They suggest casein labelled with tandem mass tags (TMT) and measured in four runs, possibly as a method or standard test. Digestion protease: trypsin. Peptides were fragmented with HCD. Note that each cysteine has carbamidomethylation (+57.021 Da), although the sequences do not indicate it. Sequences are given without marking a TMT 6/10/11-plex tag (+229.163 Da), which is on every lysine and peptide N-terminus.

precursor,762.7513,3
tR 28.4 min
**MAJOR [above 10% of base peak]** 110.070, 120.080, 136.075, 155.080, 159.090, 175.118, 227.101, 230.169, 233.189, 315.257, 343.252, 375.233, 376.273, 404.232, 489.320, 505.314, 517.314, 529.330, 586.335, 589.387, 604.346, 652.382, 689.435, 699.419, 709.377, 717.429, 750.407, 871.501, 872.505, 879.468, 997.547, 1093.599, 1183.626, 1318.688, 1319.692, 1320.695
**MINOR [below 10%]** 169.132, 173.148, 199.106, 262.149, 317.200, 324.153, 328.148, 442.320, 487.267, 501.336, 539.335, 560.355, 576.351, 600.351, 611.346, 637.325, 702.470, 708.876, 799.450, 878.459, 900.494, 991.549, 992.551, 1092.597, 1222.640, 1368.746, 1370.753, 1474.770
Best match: SSISIPGPPETLQIFDISR (prob. 0.99)
Molecular formula: C100[13C]4H169N24[15N]O32 | Precursor mass error: -6.5 ppm | Bond coverage: 15 of 18 | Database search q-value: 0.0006 | Measured neutral mass: 2285.232 Da | Residues the ladder does not order: P6-G7, P9-E10, F15-D16
Peaks accounted for: 120.080 -> F immonium | 175.118 -> y1 | 230.169 -> cleaved tag | 262.149 -> y2 | 317.200 -> b1 | 324.153 -> internal PPE | 328.148 -> internal PET | 375.233 -> y3 | 404.232 -> b2 | 489.320 -> a3 | 517.314 -> b3 | 576.351 -> a4 | 586.335 -> b4-H2O | 604.346 -> b4 | 637.325 -> y5 | 689.435 -> a5 | 699.419 -> b5-H2O | 717.429 -> b5 | 750.407 -> y6 | 871.501 -> b7 | 872.505 -> b7 iso1 | 878.459 -> y7 | 991.549 -> y8 | 1092.597 -> y9 | 1318.688 -> y11
Likely also present: LWPTFFEK (2+), giving 376.273 -> y1 | 505.314 -> y2 | 529.330 -> b2 | 652.382 -> y3 | 799.450 -> y4 | 900.494 -> y5 | 997.547 -> y6 | 1183.626 -> y7